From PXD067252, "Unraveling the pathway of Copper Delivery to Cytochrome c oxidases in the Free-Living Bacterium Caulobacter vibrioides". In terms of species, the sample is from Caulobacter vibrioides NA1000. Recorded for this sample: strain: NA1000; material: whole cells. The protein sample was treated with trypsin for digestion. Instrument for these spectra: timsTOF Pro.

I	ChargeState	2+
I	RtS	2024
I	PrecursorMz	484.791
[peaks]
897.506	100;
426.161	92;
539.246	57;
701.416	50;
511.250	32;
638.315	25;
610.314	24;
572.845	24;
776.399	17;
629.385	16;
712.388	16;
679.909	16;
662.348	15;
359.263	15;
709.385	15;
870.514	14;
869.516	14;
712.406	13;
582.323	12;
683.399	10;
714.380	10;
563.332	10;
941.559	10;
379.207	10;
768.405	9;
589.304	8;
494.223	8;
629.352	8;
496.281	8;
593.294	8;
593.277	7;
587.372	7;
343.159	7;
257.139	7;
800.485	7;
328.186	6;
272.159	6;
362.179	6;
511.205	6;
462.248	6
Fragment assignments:
359.263 y3 +VIK
587.372 y5 +DI
701.416 y6 +N
800.485 y7 +V
869.516 y8 +S[Dehydrated]
610.314 b6
709.385 b7 +V
683.399 y6-H2O
593.294 b6-NH3
582.323 a6
328.186 int(DIV)
343.159 int(NDI)
870.514 y8+i
Potential peptides:
  VS[Dehydrated]VNDIVIK 90%
Theoretical neutral mass: 967.5702 Da
Bond coverage: 6 of 8
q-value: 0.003
Measured neutral mass: 967.567 Da